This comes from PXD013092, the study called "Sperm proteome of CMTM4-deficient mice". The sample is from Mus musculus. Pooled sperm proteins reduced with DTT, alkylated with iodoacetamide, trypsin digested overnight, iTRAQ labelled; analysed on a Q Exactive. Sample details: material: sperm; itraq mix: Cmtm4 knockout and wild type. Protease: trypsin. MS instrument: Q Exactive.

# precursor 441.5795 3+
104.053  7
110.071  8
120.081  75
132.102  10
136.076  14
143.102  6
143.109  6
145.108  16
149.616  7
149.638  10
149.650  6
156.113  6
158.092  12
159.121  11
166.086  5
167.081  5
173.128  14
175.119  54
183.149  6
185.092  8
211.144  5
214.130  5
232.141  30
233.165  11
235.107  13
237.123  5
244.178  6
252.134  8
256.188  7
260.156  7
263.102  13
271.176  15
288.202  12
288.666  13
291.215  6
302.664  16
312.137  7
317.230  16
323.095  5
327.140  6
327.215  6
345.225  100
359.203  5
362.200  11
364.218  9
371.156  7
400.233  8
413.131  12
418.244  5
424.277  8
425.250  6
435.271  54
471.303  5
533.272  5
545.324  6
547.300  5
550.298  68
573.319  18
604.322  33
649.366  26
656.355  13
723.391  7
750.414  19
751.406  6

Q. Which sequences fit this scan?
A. (+144.10)-SIPMTVDFIR
Estimated confidence: 0.99

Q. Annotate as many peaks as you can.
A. 104.053 is Imm-M, 120.081 is Imm-F, 145.108 is tag ion, 158.092 is y1-NH3, 175.119 is y1, 183.149 is internal IP-CO, 211.144 is internal IP, 232.141 is b1, 235.107 is internal DF-CO, 263.102 is internal DF, 271.176 is y2-NH3, 288.202 is y2, 317.230 is a2, 327.215 is b2-H2O, 345.225 is b2, 418.244 is y3-NH3, 435.271 is y3, 533.272 is y4-NH3, 545.324 is a4, 550.298 is y4, 573.319 is b4, 649.366 is y5, 656.355 is b5-H2O, 750.414 is y6

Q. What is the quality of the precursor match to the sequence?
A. m/z calculated: 441.5801. Resulting error: -1.5 ppm.

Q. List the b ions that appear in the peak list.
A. b1, b2 and b4.

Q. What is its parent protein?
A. Hypoxanthine-guanine phosphoribosyltransferase (Hprt1, P00493), residues 92 to 101.

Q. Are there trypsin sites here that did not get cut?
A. No site was missed.